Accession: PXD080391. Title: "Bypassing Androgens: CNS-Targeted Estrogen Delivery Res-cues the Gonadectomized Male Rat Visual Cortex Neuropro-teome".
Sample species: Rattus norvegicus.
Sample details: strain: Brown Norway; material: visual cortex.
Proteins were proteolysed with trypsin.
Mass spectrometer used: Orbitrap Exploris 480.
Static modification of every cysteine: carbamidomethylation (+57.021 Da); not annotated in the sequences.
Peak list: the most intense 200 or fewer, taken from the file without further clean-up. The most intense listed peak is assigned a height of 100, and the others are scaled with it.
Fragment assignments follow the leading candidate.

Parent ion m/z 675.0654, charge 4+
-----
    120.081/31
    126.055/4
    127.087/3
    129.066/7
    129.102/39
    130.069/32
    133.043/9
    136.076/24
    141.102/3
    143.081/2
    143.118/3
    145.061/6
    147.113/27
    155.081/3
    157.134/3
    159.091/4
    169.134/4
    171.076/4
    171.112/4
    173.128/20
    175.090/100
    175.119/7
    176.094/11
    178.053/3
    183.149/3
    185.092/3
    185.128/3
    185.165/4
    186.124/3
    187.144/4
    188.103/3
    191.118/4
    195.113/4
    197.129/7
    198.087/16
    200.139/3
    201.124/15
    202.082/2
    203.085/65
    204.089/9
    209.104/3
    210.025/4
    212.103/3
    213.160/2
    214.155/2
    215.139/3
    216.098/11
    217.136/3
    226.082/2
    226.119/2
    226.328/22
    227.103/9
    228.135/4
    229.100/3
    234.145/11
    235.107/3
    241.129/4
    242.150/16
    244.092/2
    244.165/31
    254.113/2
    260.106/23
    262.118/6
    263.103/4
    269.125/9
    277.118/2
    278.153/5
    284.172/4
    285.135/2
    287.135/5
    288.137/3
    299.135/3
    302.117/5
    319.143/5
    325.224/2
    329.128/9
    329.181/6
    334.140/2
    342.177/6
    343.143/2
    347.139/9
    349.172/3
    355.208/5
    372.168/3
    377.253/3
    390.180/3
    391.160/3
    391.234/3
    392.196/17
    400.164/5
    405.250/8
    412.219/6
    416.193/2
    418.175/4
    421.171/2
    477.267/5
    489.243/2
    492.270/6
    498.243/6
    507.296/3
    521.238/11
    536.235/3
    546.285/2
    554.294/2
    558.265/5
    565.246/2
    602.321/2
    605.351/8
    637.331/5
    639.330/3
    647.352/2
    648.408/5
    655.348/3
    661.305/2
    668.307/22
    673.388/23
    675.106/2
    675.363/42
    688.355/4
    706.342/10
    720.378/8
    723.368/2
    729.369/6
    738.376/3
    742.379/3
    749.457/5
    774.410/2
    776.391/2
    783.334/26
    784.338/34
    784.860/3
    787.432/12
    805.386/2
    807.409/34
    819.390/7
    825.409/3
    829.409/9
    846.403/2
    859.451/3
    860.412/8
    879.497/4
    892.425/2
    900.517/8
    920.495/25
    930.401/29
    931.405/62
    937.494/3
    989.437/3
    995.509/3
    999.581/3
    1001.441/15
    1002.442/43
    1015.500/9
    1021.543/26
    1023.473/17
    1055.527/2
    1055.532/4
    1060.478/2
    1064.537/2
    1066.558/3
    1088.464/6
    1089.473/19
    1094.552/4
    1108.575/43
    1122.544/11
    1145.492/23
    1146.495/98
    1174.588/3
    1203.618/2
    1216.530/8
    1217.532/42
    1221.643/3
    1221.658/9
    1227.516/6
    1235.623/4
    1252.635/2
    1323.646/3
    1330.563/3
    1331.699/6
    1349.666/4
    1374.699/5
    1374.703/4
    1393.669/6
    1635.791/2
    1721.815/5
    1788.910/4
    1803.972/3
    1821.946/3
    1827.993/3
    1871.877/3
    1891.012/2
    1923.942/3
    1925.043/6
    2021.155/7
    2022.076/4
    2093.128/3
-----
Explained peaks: y(1) (147.113); y(2) (244.165); y(3) (391.234); y(5) (655.348); y(6) (742.379); y(7) (829.409); y(8) (989.437); y(9) (1060.478); b(5) (558.265); b(13) 2+ (706.342); b(15) 2+ (819.390); y(1)-H2O (129.102); y(5)-H2O (637.331); b(2)-H2O (155.081); b(13)-H2O (1393.669); b(21)-NH3 2+ (1145.492); immonium F (120.081); immonium C(cam) (133.043); immonium Y (136.076)
Suggested sequence: ATFHTPFSHLGQSPEACSSYTFPK
Confidence: 0.90
Modified residues: only the fixed ones
Monoisotopic mass: 2696.2329 Da
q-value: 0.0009
Protein match: Enoyl-CoA delta isomerase 2 (Eci2, Q5XIC0)
Location: 263-286
Species: Rattus norvegicus
Observed mass: 2696.232 Da
Order not shown by the fragments: A1-T5, P6-S13, P14-E15, Y20-T21
Probable second peptide in the scan: MAGSAFDFENMK [z=2] - b(2) (203.085); b(3) (260.106); y(2) (278.153); b(4) (347.139); y(3) (392.196); b(5) (418.175); y(4) (521.238); b(6) (565.246); y(5) (668.307); y(6) (783.334); y(7) (930.401); y(8) (1001.441); y(11) (1216.530)